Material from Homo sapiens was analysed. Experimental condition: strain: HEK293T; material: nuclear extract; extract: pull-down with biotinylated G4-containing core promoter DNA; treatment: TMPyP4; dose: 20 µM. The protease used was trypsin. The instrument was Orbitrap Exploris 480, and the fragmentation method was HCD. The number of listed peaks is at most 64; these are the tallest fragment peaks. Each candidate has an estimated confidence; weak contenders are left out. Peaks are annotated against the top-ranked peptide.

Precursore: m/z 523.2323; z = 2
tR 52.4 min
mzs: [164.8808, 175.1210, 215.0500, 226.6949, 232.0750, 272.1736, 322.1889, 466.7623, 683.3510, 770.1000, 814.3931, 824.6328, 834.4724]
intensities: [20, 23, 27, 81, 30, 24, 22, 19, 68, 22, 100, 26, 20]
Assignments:
y1	175.1210
b2	232.0750
y2	272.1736
y5	683.3510
y6	814.3931
Ranking:
  AC[+57.0215]MTYFPR | high
Modified residues: carbamidomethylation on C2
Formula: C46H68N12O12S2
Matched intensity: 51%
Backbone bonds with an ion: 4 of 7
Source protein: Proline-, glutamic acid- and leucine-rich protein 1 (PELP1, Q8IZL8)
Species: Homo sapiens
Neutral mass: 1044.450 Da